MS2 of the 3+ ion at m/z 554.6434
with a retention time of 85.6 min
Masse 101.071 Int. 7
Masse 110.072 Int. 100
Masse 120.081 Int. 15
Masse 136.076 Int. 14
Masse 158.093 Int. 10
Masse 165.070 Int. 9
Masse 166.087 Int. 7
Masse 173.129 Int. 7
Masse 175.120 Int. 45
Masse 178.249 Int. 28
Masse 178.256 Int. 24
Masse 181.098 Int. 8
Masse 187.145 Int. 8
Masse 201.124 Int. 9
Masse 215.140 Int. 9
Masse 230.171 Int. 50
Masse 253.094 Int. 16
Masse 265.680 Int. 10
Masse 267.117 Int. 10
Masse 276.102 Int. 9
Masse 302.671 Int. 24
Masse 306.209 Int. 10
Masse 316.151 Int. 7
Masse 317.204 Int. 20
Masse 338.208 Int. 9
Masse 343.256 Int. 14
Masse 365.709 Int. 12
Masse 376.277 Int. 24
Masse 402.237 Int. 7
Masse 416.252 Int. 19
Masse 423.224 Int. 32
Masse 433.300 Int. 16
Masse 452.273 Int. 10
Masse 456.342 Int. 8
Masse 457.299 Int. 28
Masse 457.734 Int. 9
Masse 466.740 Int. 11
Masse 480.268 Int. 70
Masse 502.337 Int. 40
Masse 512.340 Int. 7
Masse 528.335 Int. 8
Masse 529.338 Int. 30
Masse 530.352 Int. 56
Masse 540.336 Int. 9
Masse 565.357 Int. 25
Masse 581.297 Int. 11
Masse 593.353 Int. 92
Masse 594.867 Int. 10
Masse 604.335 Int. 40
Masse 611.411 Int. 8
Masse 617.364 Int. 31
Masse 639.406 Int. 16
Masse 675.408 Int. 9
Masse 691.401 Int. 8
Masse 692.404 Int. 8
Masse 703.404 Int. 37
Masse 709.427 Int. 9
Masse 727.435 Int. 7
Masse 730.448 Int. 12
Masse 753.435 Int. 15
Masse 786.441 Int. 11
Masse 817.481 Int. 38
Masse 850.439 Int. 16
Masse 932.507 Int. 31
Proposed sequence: [+229.1629]-SYLHDSIDLTIR
How sure: 0.99
Cleavages seen: 9 of 11
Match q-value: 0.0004
Taxon: Desulfitobacterium hafniense
Measured neutral mass: 1660.908 Da
Peaks accounted for: 110.072 (immonium H); 136.076 (immonium Y); 158.093 (y1-NH3); 173.129 (int SI-CO); 175.120 (y1); 187.145 (int LT-CO); 201.124 (int SI); 215.140 (int LT); 230.171 (tag ion); 253.094 (int HD); 316.151 (int DSI); 317.204 (b1); 365.709 (b4 2+); 423.224 (b5 2+); 452.273 (a2); 457.734 (b6-H2O 2+); 466.740 (b6 2+); 480.268 (b2); 502.337 (y4); 565.357 (a3); 593.353 (b3); 617.364 (y5); 730.448 (y6); 817.481 (y7); 932.507 (y8)

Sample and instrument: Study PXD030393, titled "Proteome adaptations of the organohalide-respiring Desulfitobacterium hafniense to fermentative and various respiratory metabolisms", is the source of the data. The sample was obtained from Desulfitobacterium hafniense DCB-2. Sample conditions: strain: DCB-2; material: cells; extract: OFF-Gel peptide fraction; fraction: 04. The proteins were cleaved with trypsin. Setup: Orbitrap Fusion Lumos, HCD.